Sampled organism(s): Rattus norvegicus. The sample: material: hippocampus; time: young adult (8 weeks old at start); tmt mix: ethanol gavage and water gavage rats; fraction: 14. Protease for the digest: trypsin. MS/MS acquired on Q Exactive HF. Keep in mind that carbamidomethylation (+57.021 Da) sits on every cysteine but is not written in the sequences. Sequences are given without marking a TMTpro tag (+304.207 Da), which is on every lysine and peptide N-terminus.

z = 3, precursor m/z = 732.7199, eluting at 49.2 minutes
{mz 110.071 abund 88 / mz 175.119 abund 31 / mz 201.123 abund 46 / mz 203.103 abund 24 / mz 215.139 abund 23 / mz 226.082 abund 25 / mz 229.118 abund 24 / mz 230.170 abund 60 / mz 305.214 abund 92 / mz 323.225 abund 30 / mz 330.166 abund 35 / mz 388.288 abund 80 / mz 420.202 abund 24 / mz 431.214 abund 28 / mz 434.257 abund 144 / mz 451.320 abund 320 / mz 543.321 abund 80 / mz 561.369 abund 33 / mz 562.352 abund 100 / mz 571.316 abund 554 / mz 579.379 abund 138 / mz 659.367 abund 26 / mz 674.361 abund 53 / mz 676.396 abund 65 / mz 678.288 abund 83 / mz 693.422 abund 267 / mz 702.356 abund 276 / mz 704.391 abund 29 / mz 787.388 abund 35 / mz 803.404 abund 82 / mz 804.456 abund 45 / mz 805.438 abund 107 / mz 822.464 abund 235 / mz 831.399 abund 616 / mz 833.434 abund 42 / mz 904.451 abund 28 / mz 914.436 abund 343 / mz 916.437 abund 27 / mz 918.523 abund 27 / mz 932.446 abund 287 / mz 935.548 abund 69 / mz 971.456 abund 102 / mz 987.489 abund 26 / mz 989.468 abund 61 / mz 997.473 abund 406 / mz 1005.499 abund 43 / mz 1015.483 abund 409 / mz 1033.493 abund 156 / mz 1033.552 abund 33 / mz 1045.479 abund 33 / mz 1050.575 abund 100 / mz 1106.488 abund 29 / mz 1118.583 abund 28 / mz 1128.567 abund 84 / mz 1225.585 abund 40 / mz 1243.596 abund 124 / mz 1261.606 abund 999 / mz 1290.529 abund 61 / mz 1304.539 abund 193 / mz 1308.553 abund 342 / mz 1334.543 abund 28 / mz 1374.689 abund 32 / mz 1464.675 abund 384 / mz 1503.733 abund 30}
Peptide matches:
- EHMETTLDIENQK | 99%
PTMs: only the fixed ones; Precursor error: -0.5 ppm; Share of listed intensity explained: 74%; Bond coverage: 12 of 12; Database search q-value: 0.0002; Neutral mass: 2195.138 Da
Explained peaks: immonium H = 110.071; internal-LD-CO = 201.123; internal-TT = 203.103; internal-TL = 215.139; internal-LD = 229.118; cleaved tag = 305.214; internal-TLD = 330.166; internal-TTLD = 431.214; b1+ = 434.257; y1+ = 451.320; a2+ = 543.321; y2-H2O+ = 561.369; y2-NH3+ = 562.352; b2+ = 571.316; y2+ = 579.379; a3+ = 674.361; y3-NH3+ = 676.396; y3+ = 693.422; b3+ = 702.356; a4+ = 803.404; y4-H2O+ = 804.456; y4-NH3+ = 805.438; y4+ = 822.464; b4+ = 831.399; a5+ = 904.451; b5-H2O+ = 914.436; y5-NH3+ = 918.523; b5+ = 932.446; y5+ = 935.548; a6+ = 1005.499; b6-H2O+ = 1015.483; b6+ = 1033.493; y6-NH3+ = 1033.552; y6+ = 1050.575; b7-H2O+ = 1128.567; b8-H2O+ = 1243.596; b8+ = 1261.606; b9+ = 1374.689; b10+ = 1503.733
Probable co-eluting peptide: GYFDEEMNR (2+), giving y1+ = 175.119; y3+ = 420.202; y5+ = 678.288; b5+ = 916.437; b6+ = 1045.479